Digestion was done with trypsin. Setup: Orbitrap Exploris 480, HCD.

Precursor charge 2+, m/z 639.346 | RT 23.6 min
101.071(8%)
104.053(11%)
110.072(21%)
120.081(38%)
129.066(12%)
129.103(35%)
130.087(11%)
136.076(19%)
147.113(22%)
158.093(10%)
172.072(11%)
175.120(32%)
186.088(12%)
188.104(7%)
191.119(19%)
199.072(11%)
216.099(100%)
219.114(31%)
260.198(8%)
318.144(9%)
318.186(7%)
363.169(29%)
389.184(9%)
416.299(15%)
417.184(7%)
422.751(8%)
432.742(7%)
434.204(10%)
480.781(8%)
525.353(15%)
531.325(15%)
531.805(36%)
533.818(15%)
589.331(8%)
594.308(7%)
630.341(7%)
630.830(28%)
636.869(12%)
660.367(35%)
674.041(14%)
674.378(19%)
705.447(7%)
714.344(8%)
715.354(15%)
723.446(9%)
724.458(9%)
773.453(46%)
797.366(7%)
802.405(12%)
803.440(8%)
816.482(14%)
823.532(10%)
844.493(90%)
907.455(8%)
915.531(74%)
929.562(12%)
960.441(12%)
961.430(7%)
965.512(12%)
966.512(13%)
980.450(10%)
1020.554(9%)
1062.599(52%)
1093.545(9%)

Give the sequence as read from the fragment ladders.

The precursor has m/z 639.346 and charge 2+, which gives a neutral mass of 1276.677 Da.

y series read C-terminus first; origin at water plus a proton (19.018):
y1 175.120: +156.102 = R
y3 416.299: +241.179 = a gap that fits K + L/I (order open)
y4 531.325: +115.026 = D
y5 660.367: +129.042 = E
y6 773.453: +113.086 = L/I
y7 844.493: +71.040 = A
y8 915.531: +71.038 = A
y9 1062.599: +147.068 = F
Step from the final y ion to the whole peptide (MH+): 215.09 = a gap that fits N + T, or Q + S (order open)

Take a proton (1.007) as the start and read the b series from the N-terminus:
b2 216.099: +215.092 = a gap that fits N + T, or Q + S (order open)
b3 363.169: +147.070 = F
b4 434.204: +71.035 = A

Sequence with mass gaps: (215.092 Da)FAALED(241.179 Da)R. I and L are not distinguished.

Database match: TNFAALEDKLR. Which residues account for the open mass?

TN accounts for the 215.092 gap (calc. 215.091).
KL accounts for the 241.179 gap (calc. 241.179).
Its calculated mass is 1276.678 Da, and the precursor gives 1276.677.

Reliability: 0.99
Annotated peaks:
ion	m/z
imm. F	120.081
y1-NH3	158.093
y1	175.120
a2	188.104
internal FA-CO	191.119
b2-NH3	199.072
b2	216.099
internal FA	219.114
b3	363.169
y3	416.299
b4-NH3	417.184
y7^2	422.751
b4	434.204
y4	531.325
y9^2	531.805
p-H2O^2	630.341
p-NH3^2	630.830
y5	660.367
y6	773.453
y7	844.493
y8	915.531
y9	1062.599